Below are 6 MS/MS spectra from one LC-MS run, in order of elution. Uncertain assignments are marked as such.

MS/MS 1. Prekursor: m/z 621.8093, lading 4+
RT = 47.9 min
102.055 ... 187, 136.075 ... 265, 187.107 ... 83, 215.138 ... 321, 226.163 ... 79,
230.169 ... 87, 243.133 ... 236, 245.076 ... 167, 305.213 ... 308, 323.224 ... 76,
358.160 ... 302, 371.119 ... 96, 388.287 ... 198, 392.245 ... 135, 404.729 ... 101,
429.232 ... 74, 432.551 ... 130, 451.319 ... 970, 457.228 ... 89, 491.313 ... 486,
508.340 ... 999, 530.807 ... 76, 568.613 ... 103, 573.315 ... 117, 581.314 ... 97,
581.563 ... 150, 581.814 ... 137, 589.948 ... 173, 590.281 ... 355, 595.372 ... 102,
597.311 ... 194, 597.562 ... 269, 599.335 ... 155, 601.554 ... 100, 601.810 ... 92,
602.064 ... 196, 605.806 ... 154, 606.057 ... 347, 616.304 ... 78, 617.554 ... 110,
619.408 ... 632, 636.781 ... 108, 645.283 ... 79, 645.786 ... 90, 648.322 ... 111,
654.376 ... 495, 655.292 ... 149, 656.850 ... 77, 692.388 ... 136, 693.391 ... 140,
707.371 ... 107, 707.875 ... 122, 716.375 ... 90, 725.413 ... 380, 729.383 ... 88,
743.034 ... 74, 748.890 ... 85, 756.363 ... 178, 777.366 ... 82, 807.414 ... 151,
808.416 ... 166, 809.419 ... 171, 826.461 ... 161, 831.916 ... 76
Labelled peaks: 102.055 = immonium E, 136.075 = immonium Y, 226.163 = y1++, 305.213 = intact tag, 392.245 = b1, 432.551 = y8+++, 451.319 = y1, 491.313 = b2, 530.807 = y7-H3PO4++, 597.311 = p-H3PO4++++, 597.562 = p-H3PO4++++ isotope, 599.335 = y8-H3PO4++, 605.806 = p-CH4SO++++, 606.057 = p-CH4SO++++ isotope, 617.554 = p-NH3++++, 619.408 = y3, 648.322 = y8++, 654.376 = b3, 656.850 = y9-H3PO4++, 707.371 = y10-H3PO4++, 707.875 = y10-H3PO4++ isotope, 725.413 = b4, 756.363 = y10++, 826.461 = b5
Assignment: [TMTpro]-SVYATM[Oxidation]TDHESRS[Phospho]PAK[TMTpro]
Certainty: moderate
Other possibilities: [TMTpro]-SVYATM[Oxidation]TDHES[Phospho]RSPAK[TMTpro] - very weak
Precursor neutral mass: 2483.208 Da

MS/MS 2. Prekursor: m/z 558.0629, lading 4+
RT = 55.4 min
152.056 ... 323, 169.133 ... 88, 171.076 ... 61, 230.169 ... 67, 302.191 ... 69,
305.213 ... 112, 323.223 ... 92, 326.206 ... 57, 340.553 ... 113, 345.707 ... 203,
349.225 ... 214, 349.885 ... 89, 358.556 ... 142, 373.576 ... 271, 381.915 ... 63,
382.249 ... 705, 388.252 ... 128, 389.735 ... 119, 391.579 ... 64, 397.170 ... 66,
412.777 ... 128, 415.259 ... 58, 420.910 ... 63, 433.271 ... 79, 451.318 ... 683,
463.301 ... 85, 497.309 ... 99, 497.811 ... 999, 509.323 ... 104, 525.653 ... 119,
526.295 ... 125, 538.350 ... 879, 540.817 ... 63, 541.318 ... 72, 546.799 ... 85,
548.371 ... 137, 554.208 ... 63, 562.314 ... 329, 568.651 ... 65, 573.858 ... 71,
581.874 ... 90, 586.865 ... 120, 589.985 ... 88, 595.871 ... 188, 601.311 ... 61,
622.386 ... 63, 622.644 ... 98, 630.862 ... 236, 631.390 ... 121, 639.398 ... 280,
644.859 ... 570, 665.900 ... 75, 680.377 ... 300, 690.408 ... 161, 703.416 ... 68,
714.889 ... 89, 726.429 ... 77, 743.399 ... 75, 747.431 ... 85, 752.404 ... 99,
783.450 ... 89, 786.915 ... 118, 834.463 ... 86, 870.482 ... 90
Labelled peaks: 305.213 = intact tag, 412.777 = b2++, 451.318 = y1, 463.301 = b3++, 497.811 = b4-H3PO4++, 538.350 = y2, 546.799 = b4++, 595.871 = b6-H3PO4++, 631.390 = b7-H3PO4++, 639.398 = y3, 644.859 = b6++, 680.377 = b7++, 703.416 = b9-H3PO4++, 714.889 = b8-H2O++, 726.429 = y4, 743.399 = b9-H2O++, 752.404 = b9++, 783.450 = y5, 786.915 = b10-H2O++, 870.482 = y6
Assignment: [TMTpro]-SK[TMTpro]TS[Phospho]PVASGSTSK[TMTpro]
Certainty: strong
Bonds covered: 10 of 12; Precursor neutral mass: 2228.222 Da

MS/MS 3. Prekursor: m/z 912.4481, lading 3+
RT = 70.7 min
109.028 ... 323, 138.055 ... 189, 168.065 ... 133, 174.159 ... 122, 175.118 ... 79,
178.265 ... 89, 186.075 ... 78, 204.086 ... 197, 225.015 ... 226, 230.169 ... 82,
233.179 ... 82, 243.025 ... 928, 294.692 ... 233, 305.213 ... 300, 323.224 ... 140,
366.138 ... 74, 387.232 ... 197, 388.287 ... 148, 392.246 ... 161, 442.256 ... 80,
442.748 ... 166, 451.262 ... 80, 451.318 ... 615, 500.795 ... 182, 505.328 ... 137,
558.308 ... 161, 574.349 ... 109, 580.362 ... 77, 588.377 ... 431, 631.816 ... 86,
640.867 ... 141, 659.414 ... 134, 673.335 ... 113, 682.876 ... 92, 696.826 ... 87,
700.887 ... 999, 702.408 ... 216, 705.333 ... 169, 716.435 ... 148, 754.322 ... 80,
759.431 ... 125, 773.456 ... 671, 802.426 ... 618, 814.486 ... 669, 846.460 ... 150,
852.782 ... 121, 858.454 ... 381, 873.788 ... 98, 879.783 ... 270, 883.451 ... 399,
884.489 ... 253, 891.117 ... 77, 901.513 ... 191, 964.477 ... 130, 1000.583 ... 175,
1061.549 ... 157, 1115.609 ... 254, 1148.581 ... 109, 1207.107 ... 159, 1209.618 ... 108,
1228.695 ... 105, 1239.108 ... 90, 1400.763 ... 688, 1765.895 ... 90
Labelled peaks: 294.692 = y2++, 305.213 = intact tag, 387.232 = y4++, 392.246 = b1, 442.748 = y6-NH3++, 451.262 = y6++, 451.318 = y1, 588.377 = y2, 659.414 = y3, 773.456 = y4, 879.783 = p-H3PO4+++, 884.489 = y6-NH3, 901.513 = y6
Assignment: [TMTpro]-SY[Phospho]PT[Phospho]K[TMTpro]EGSDTAGNAHK[TMTpro]
Certainty: very weak
Other possibilities: [TMTpro]-SY[Phospho]PTK[TMTpro]EGS[Phospho]DTAGNAHK[TMTpro] - very weak; [TMTpro]-SYPT[Phospho]K[TMTpro]EGS[Phospho]DTAGNAHK[TMTpro] - very weak; [TMTpro]-SY[Phospho]PTK[TMTpro]EGSDT[Phospho]AGNAHK[TMTpro] - very weak
Precursor neutral mass: 2734.322 Da

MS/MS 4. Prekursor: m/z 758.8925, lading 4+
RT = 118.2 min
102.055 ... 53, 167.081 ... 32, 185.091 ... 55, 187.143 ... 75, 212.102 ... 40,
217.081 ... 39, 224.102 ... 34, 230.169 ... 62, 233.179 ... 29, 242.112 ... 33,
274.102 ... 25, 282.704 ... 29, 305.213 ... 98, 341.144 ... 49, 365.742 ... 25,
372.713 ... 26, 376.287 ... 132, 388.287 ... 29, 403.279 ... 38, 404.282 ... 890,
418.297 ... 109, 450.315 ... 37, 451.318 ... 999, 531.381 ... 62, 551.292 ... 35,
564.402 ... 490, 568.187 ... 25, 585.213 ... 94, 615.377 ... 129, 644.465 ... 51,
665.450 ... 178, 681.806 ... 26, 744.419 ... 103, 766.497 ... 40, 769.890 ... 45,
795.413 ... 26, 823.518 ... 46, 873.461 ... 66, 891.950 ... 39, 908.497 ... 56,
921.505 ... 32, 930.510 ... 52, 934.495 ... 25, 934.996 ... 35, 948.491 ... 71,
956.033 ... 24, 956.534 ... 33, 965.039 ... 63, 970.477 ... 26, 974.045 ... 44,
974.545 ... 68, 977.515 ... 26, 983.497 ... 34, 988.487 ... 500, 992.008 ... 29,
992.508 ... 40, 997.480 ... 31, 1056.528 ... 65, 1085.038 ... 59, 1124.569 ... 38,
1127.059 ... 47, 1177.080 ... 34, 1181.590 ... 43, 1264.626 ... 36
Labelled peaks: 102.055 = immonium E, 212.102 = internal PN, 217.081 = internal SE, 274.102 = internal SEG, 282.704 = y2++, 305.213 = intact tag, 341.144 = internal PNE, 376.287 = a1, 404.282 = b1, 451.318 = y1, 564.402 = y2, 585.213 = internal PNEED, 615.377 = b3, 665.450 = y3, 744.419 = b4, 766.497 = y4, 769.890 = b11-H3PO4++, 823.518 = y5, 873.461 = b5, 891.950 = b13-H3PO4++, 948.491 = b14-H3PO4++, 970.477 = b6-H2O, 974.045 = y15-H3PO4++, 974.545 = y15-H3PO4++ isotope, 988.487 = b6, 992.008 = b15-H3PO4++, 992.508 = b15-H3PO4++ isotope, 997.480 = b14++, 1056.528 = b16-H3PO4++, 1085.038 = b17-H3PO4++
Assignment: [TMTpro]-VPNEEDPS[Phospho]LDRPFISEGTTLK[TMTpro]
Certainty: strong
Bonds covered: 11 of 20; Precursor neutral mass: 3031.541 Da

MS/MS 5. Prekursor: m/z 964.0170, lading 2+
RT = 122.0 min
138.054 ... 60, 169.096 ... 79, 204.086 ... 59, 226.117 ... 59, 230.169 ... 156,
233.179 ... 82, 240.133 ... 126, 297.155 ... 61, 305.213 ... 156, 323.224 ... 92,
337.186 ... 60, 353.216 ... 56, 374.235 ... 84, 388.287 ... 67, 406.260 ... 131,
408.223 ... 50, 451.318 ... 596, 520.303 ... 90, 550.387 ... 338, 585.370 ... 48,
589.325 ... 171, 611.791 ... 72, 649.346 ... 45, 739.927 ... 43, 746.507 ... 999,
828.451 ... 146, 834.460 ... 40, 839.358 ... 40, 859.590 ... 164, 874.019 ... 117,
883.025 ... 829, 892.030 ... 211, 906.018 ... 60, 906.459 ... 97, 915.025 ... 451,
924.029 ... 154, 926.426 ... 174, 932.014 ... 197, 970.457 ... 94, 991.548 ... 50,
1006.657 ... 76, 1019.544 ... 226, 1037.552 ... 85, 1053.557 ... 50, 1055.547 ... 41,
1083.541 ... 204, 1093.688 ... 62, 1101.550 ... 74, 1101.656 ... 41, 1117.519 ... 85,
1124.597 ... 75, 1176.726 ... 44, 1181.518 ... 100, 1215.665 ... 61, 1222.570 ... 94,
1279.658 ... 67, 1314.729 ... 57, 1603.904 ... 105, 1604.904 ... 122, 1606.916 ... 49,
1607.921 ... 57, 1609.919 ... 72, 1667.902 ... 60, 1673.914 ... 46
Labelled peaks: 305.213 = intact tag, 406.260 = b1, 451.318 = y1, 520.303 = b2, 550.387 = y2, 589.325 = b3-H3PO4, 746.507 = y4, 859.590 = y5, 915.025 = p-H3PO4++, 932.014 = p-CH4SO++, 970.457 = b6-H3PO4, 1006.657 = y6, 1083.541 = b7-H3PO4, 1093.688 = y7, 1117.519 = b7-CH4SO, 1176.726 = y8-CH4SO, 1181.518 = b7, 1279.658 = b9-H3PO4
Assignment: [TMTpro]-TNS[Phospho]M[Oxidation]SFLPVVK[TMTpro]
Certainty: very strong
Bonds covered: 8 of 10; Precursor neutral mass: 1926.019 Da

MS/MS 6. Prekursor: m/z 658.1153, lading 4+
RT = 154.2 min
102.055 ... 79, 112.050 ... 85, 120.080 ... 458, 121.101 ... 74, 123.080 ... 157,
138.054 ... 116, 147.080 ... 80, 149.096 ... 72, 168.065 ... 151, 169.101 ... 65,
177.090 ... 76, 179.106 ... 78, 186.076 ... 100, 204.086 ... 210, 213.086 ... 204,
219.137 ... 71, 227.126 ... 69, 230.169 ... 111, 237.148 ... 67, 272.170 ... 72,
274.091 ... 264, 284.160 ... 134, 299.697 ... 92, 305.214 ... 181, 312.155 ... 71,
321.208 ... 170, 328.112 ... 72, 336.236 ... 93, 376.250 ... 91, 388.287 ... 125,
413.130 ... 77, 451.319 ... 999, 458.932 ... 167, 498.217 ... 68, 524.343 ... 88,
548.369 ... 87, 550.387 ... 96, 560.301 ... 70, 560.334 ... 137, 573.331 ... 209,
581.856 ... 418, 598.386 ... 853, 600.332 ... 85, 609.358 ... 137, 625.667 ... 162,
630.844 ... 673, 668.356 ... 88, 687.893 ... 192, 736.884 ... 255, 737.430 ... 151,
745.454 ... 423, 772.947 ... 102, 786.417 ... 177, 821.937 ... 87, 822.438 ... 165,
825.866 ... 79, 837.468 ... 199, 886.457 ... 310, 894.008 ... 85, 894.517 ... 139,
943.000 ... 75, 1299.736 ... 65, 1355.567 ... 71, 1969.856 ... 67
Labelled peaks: 102.055 = immonium E, 120.080 = immonium F, 213.086 = internal DP, 299.697 = y2++, 305.214 = intact tag, 312.155 = internal PDV, 328.112 = internal DPD, 376.250 = b1, 451.319 = y1, 524.343 = b5-H3PO4++, 573.331 = b5++, 581.856 = b6-H3PO4++, 598.386 = y2, 630.844 = b6++, 687.893 = b8-H3PO4++, 736.884 = b8++, 737.430 = b9-H3PO4++, 745.454 = y3, 772.947 = b10-H3PO4++, 786.417 = b9++, 821.937 = b10++, 822.438 = b10++ isotope, 837.468 = b11-H3PO4++, 886.457 = b11++, 894.008 = b12-H3PO4++, 894.517 = b12-H3PO4++ isotope, 943.000 = b12++
Assignment: [TMTpro]-AGS[Phospho]LK[TMTpro]DPDVAELFFK[TMTpro]
Certainty: strong
Bonds covered: 10 of 14; Precursor neutral mass: 2628.432 Da

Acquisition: TMT-labelled peptides enriched for phosphopeptides (pS/pT/pY), fractionated, analysed by LC-MS with a 180 min gradient. Conditions of this sample: fraction: 1. The peptides result from digestion with trypsin. Acquired with HCD fragmentation.